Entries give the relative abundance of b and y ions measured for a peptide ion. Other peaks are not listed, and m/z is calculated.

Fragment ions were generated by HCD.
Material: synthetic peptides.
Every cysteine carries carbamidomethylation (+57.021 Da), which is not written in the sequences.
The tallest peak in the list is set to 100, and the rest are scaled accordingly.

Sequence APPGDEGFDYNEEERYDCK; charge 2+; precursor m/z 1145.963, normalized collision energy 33
169.097 33 b2
307.143 30 y2
422.170 3 y3
567.241 4 b6
585.234 4 y4
741.335 5 y5
771.331 4 b8
862.846 3 y13++
870.377 10 y6
886.358 8 b9
927.368 5 y14++
999.420 9 y7
1061.918 32 y17++
1110.445 100 y18++
1128.463 4 y8
1242.505 10 y9
1405.569 15 y10

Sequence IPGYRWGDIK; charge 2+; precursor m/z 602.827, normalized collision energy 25
147.113 13 y1
211.144 3 b2
260.197 72 y2
268.166 1 b3
375.224 1 y3
432.245 1 y4
473.233 4 b8++
497.759 3 y8++
529.775 2 b9++
546.285 100 y9++
587.330 1 b5
618.325 1 y5
773.409 1 b6
774.426 1 y6
830.431 1 b7
937.489 1 y7
945.458 67 b8
994.510 9 y8
1058.542 9 b9
1091.563 7 y9

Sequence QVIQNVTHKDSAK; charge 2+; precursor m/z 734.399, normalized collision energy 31
147.113 23 y1
218.150 9 y2
228.134 72 b2
305.182 50 y3
341.218 27 b3
420.209 33 y4
500.265 6 y9++
548.304 32 y5
564.294 33 y10++
620.836 100 y11++
661.347 8 b12++
670.370 23 y12++
685.363 27 y6
786.410 81 y7
885.479 30 y8
999.522 64 y9
1127.580 70 y10
1240.664 79 y11

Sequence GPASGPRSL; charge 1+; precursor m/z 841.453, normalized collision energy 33
155.081 33 b2
226.119 19 b3
313.151 22 b4
472.288 59 y4
529.309 37 y5
616.341 40 y6
623.326 100 b7
687.378 35 y7
710.358 62 b8

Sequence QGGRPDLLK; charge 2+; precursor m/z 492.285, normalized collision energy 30
147.113 100 y1
186.087 2 b2
260.197 27 y2
306.148 6 b6++
362.690 10 b7++
371.235 5 y6++
373.281 26 y3
399.210 6 b4
419.233 11 b8++
428.256 5 y8++
585.361 10 y5
611.290 69 b6
724.374 67 b7
798.483 2 y7
837.458 74 b8
855.505 18 y8

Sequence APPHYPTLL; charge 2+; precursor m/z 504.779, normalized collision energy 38
132.102 92 y1
169.097 44 b2
245.186 36 y2
266.150 7 b3
332.166 24 b6++
403.209 43 b4
443.286 23 y4
566.272 100 b5
606.350 21 y5
663.325 4 b6
743.409 3 y6
764.373 23 b7
840.461 8 y7
877.457 8 b8
937.514 3 y8

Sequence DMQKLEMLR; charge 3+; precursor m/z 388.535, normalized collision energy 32
175.119 99 y1
247.075 7 b2
288.203 38 y2
395.236 15 y6++
419.243 68 y3
548.286 78 y4
661.370 100 y5
789.465 13 y6